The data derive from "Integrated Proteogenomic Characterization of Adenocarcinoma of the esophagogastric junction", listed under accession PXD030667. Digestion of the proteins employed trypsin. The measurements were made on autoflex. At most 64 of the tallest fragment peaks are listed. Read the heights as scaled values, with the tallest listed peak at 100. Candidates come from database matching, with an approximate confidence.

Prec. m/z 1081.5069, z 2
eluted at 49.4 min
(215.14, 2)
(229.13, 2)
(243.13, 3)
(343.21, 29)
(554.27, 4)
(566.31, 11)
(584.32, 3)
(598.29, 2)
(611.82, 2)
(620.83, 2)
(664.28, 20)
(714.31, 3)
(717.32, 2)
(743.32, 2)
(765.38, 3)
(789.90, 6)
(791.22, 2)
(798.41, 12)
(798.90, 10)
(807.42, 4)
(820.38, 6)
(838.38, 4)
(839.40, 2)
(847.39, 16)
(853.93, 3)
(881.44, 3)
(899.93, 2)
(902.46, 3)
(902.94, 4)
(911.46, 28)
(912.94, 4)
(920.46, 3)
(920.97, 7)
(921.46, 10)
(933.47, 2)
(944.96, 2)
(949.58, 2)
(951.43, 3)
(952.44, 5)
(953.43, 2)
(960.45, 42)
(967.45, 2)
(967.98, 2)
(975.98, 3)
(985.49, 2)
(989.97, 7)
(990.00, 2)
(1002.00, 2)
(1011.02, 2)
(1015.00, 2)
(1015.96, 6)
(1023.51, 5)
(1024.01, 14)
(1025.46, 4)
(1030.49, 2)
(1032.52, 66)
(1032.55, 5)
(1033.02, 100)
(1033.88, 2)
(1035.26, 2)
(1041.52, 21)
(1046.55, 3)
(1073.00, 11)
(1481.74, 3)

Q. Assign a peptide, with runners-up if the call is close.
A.
1. IEPEPFENC(cam)LLRPGS(ph)PAR (firm)

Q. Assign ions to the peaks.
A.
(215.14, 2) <a2>
(229.13, 2) <y2-NH3>
(243.13, 3) <?>
(343.21, 29) <y3>
(554.27, 4) <?>
(566.31, 11) <y6-H3PO4>
(584.32, 3) <?>
(598.29, 2) <?>
(611.82, 2) <y11-H3PO4²⁺>
(620.83, 2) <?>
(664.28, 20) <y6>
(714.31, 3) <internal PEPFEN>
(717.32, 2) <?>
(743.32, 2) <?>
(765.38, 3) <?>
(789.90, 6) <?>
(791.22, 2) <?>
(798.41, 12) <?>
(798.90, 10) <?>
(807.42, 4) <?>
(820.38, 6) <y7>
(838.38, 4) <y14-H2O²⁺>
(839.40, 2) <?>
(847.39, 16) <y14²⁺>
(853.93, 3) <?>
(881.44, 3) <?>
(899.93, 2) <?>
(902.46, 3) <?>
(902.94, 4) <?>
(911.46, 28) <y16-H3PO4²⁺>
(912.94, 4) <?>
(920.46, 3) <?>
(920.97, 7) <?>
(921.46, 10) <?>
(933.47, 2) <y8>
(944.96, 2) <?>
(949.58, 2) <?>
(951.43, 3) <y16-H2O²⁺>
(952.44, 5) <?>
(953.43, 2) <?>
(960.45, 42) <y16²⁺>
(967.45, 2) <?>
(967.98, 2) <?>
(975.98, 3) <y17-H3PO4²⁺>
(985.49, 2) <?>
(989.97, 7) <?>
(990.00, 2) <?>
(1002.00, 2) <?>
(1011.02, 2) <?>
(1015.00, 2) <?>
(1015.96, 6) <y17-H2O²⁺>
(1023.51, 5) <?>
(1024.01, 14) <?>
(1025.46, 4) <?>
(1030.49, 2) <?>
(1032.52, 66) <precursor-H3PO4²⁺>
(1032.55, 5) <?>
(1033.02, 100) <precursor-H3PO4²⁺ M+1>
(1033.88, 2) <?>
(1035.26, 2) <?>
(1041.52, 21) <?>
(1046.55, 3) <y9>
(1073.00, 11) <precursor-NH3²⁺>
(1481.74, 3) <?>

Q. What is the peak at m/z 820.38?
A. At m/z 820.38 the ion is y7, which denotes the last 7 residues (RPGSPAR), charge 1+.

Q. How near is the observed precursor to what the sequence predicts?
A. Calc. m/z 1081.5086, error -1.6 ppm.

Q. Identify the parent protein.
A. Glutathione synthetase (GSS, P48637), residues 401 to 418.